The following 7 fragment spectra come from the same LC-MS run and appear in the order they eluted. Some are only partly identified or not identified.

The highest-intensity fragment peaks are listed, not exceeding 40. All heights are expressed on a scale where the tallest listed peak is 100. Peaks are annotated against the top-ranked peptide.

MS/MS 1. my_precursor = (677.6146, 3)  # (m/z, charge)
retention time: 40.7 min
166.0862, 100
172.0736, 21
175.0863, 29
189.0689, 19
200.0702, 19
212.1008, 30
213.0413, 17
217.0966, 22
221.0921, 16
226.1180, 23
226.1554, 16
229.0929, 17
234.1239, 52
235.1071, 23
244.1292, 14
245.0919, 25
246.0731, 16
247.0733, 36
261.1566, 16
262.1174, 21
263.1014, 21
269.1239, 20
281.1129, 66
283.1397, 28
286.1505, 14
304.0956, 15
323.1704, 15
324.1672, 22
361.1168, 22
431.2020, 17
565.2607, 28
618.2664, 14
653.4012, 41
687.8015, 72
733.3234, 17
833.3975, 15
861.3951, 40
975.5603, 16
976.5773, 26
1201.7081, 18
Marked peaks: 166.09 [y1]; 281.11 [y2]; 244.13 [b2]; 861.40 [b9]; 431.20 [b9^2]; 565.26 [b13^2]; 687.80 [b16^2]; 263.10 [y2-18]; 226.12 [b2-18]; 833.40 [a9]; 172.07 [int. GGG]; 212.10 [int. PGG]; 269.12 [int. PGGG]; 283.14 [int. GAPG]; 304.10 [int. GMD]; 361.12 [int. GGMD]
Leading candidate: KDAGHSHGAPGGGMGGMGGMDF
Confidence in the match: highly likely, 85%
Theoretical neutral mass: 2029.8193 Da; Precursor mass error: +1.3 ppm; Explained intensity: 50%; Neutral mass: 2029.822 Da

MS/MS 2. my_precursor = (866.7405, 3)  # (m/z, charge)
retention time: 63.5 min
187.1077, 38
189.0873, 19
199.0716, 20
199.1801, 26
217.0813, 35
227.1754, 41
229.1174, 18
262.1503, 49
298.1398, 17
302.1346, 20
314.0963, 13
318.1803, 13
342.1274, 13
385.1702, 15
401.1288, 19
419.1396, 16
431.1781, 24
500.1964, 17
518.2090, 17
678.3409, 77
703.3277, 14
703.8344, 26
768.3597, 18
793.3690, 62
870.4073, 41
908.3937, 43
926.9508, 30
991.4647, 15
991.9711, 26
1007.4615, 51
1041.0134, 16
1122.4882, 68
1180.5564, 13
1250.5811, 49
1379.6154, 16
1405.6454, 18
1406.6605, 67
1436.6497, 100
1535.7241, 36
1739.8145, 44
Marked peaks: 1041.01 [y19^2]; 302.13 [b3]; 518.21 [b5]; 926.95 [y17-18^2]; 500.20 [b5-18]; 187.11 [a2]
Leading candidate: VDSSELPTNSSADIEM[Oxidation]GNLGHRPR
Confidence in the match: less likely, 35%
Neutral mass: 2597.200 Da

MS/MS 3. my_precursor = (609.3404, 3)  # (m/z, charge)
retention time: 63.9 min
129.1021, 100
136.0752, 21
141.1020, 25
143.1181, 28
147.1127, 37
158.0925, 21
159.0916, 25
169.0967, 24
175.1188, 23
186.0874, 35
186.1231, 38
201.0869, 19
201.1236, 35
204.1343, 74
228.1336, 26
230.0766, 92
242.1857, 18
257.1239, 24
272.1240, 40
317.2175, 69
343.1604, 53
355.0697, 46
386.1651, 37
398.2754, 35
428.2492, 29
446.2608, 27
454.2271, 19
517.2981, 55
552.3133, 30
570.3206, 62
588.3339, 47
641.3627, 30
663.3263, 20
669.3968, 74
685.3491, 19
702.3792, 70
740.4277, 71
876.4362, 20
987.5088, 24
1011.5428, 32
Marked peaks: 147.11 [y1]; 204.13 [y2]; 317.22 [y3]; 446.26 [y4]; 517.30 [y5]; 230.08 [b2]; 343.16 [b3]; 570.32 [b5]; 669.40 [b6]; 740.43 [b7]; 1011.54 [b10]; 129.10 [y1-18]; 186.12 [y2-18]; 428.25 [y4-18]; 454.23 [b4-17]; 552.31 [b5-18]; 141.10 [int. PA-28]; 169.10 [int. PA]; 201.09 [int. AE]; 201.12 [int. IS]; 228.13 [int. NL]; 242.19 [int. LK]; 272.12 [int. VGD]; 398.28 [int. KVVA]
Leading candidate: DNLKVVAVGDISPAELGK via the M+1 peak
Confidence in the match: almost certain, 99%
Theoretical neutral mass: 1823.9993 Da; Explained intensity: 69%; Protein: Processing peptidase (HYPDE_36603, N0B9U3); Protein positions: 227-244; Neutral mass: 1824.999 Da (M+1 peak)

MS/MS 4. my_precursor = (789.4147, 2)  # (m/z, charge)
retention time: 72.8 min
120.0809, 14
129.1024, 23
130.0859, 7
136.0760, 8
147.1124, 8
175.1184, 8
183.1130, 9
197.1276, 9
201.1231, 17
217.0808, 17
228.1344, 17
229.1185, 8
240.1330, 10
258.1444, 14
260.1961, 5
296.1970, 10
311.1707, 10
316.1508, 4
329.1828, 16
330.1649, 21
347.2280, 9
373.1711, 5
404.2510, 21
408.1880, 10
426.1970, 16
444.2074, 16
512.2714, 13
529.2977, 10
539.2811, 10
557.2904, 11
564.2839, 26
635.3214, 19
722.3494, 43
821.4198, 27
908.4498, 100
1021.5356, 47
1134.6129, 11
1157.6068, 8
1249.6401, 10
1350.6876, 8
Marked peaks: 147.11 [y1]; 260.20 [y2]; 347.23 [y3]; 404.25 [y4]; 1021.54 [y10]; 1134.61 [y11]; 1249.64 [y12]; 1350.69 [y13]; 228.13 [b3]; 329.18 [b4]; 444.21 [b5]; 557.29 [b6]; 129.10 [y1-18]; 130.09 [y1-17]; 311.17 [b4-18]; 426.20 [b5-18]; 539.28 [b6-18]; 529.30 [a6]; 240.13 [int. GVT-18]; 258.14 [int. GVT]; 316.15 [int. VTD]; 330.16 [int. TDL]; 373.17 [int. GVTD]
Leading candidate: AGVTDLVSVSAC[Propionamide]GSLK
Confidence in the match: more likely than not, 70%
Neutral mass: 1576.815 Da

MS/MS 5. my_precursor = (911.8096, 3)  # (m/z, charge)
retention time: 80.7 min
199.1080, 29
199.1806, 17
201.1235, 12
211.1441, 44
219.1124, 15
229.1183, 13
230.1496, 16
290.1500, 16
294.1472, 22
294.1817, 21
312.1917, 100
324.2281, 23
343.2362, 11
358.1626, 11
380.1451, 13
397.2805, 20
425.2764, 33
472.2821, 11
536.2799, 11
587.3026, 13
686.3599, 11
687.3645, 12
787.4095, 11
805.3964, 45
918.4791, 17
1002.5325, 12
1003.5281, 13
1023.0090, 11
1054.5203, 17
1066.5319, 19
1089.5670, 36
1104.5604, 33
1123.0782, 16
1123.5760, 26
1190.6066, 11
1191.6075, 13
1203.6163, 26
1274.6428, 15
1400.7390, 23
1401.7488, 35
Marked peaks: 1089.57 [y9]; 1203.62 [y10]; 1274.64 [y11]; 687.36 [y12^2]; 536.28 [y9-18^2]
Leading candidate: QEIKDAIAYLDVVANPANDLKFER via the M+1 peak
Confidence in the match: less likely, 30%
Other contenders: Q[Deamidated]EIKDAIAYLDVVANPANDLKFER - less likely, 25%
The extra dalton could be deamidation or an isotope peak.
Neutral mass: 2732.407 Da (M+1 peak)

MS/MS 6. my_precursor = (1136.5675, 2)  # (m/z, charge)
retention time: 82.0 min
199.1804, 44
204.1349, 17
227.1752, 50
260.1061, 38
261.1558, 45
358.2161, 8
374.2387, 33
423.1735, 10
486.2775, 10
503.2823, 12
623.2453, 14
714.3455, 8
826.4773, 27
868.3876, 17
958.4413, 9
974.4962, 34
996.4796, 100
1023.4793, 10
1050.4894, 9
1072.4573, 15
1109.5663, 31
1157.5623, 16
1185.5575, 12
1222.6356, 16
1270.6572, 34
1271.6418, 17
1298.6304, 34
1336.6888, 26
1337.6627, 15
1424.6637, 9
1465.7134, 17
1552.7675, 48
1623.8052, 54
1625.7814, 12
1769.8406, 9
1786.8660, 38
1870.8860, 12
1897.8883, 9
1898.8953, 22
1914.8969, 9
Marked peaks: 204.13 [y2]; 261.16 [y3]; 374.24 [y4]; 503.28 [y5]; 974.50 [y9]; 1465.71 [y13]; 1552.77 [y14]; 1623.81 [y15]; 1786.87 [y16]; 1914.90 [y17]; 1023.48 [y18^2]; 227.18 [b2]; 358.22 [b3]; 486.28 [b4]; 958.44 [b8]; 1072.46 [b9]; 1185.56 [b10]; 1298.63 [b11]; 1769.84 [b15]; 1898.90 [b16]; 1897.89 [y17-17]; 199.18 [a2]; 1157.56 [a10]; 260.11 [int. MQ]; 714.35 [int. PC[Carbamidomethyl]TLEL]
Leading candidate: LIMQYASENIIPC[Carbamidomethyl]TLELGGK + a sodium ion in place of a proton (+21.982 Da) (site open)
Confidence in the match: highly likely, 90%
Neutral mass: 2271.120 Da

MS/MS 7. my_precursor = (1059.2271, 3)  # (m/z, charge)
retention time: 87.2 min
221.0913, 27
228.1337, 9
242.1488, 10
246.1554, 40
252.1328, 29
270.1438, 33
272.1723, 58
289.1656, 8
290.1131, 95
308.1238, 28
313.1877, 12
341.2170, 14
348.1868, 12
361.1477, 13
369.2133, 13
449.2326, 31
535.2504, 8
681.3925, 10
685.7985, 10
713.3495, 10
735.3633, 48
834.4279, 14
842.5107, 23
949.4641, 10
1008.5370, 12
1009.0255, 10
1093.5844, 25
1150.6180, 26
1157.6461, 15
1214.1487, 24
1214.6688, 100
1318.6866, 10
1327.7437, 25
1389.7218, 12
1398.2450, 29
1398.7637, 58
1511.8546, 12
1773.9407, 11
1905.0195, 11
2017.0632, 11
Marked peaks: 348.19 [y4]; 449.23 [y5]; 735.36 [y8]; 834.43 [y9]; 1773.94 [y18]; 1008.54 [y20^2]; 1093.58 [y22^2]; 1398.76 [y28^2]; 221.09 [b2]; 308.12 [b3]; 290.11 [b3-18]; 361.15 [b4-18]; 252.13 [int. APT-18]; 270.14 [int. APT]; 369.21 [int. PTAV]
Leading candidate: GYSAPTAVQ[Deamidated]LAVLEANTVGRDLLVSAQTGSGK via the M+1 peak
Confidence in the match: about even, 55%
Other contenders: GYSAPTAVQLAVLEAN[Deamidated]TVGRDLLVSAQTGSGK via the M+1 peak - less likely, 30%; GYSAPTAVQLAVLEANTVGRDLLVSAQTGSGK via the M+2 peak - less likely, 5%
The extra dalton could be deamidation or an isotope peak.
Neutral mass: 3174.659 Da (M+1 peak)

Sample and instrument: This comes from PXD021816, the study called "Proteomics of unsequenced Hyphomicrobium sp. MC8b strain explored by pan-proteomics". Sample from Hyphomicrobium sp. MC8b. Differential label-free shotgun proteomics of the unsequenced dichloromethane-degrading bacterium Hyphomicrobium sp. MC8b grown with dichloromethane or methanol as sole carbon source (five biological replicates each in the study), searched against a pan-proteome database of 13 Hyphomicrobium genomes. The aim was to identify proteins needed for dichloromethane degradation, notably the DcmA dehalogenase. Sample conditions: strain: MC8b; material: cells; medium: mineral minimal medium; time: exponential phase; genome: PRJEB40967. Digest: trypsin. Spectrometer: Q Exactive HF.